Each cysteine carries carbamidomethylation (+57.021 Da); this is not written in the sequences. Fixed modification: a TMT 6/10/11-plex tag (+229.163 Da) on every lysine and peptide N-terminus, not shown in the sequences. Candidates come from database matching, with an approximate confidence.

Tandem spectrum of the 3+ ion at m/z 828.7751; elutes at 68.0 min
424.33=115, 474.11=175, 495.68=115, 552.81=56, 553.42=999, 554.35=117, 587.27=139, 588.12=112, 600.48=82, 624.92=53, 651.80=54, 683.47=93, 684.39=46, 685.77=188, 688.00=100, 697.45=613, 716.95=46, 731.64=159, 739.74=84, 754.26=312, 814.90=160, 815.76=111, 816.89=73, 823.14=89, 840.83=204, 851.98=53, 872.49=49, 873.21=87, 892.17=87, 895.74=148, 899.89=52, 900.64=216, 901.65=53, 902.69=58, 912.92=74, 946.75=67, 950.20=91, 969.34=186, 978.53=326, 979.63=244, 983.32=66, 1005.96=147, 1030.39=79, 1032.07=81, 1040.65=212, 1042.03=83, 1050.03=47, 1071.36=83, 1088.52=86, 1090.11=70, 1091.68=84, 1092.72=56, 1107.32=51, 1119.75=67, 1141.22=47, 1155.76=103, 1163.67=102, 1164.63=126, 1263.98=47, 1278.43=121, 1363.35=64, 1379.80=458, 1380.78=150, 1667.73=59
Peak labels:
- y4, 474.11
- y5 +L, 587.27
- y8 +YEV, 978.53
- y9 +I, 1091.68
- y11 +CQ, 1379.80
- b6(2+), 495.68
- b7(2+) +D, 553.42
- b9(2+) +CQ, 697.45
- b10(2+) +I, 754.26
- b12(2+) +YE, 899.89
- b14(2+) +VL, 1005.96
- b17(2+) +SVI, 1155.76
- b5-NH3, 872.49
- b7-NH3, 1088.52
- b15-H2O(2+), 1040.65
- b16-H2O(2+), 1090.11
- parent-H2O(3+), 823.14
- y8 M+1, 979.63
- y9 M+1, 1092.72
- y11 M+1, 1380.78
Candidate peptides:
- DRFQLTDCQIYEVLSVIR, 0.99
Chemical formula: C107[13C]4H179N28[15N]O33S; Error: -0.4 ppm; Share of listed intensity explained: 52%; Bonds covered: 8 of 17; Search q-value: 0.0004; Measured neutral mass: 2483.303 Da

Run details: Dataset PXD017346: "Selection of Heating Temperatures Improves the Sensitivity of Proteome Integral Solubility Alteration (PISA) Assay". The sample was prepared from Homo sapiens. The enzyme used for digestion was trypsin. The mass spectrometer used was Orbitrap Fusion, with CID as the fragmentation method. Low-resolution MS/MS; allow 0.5 m/z on fragment masses.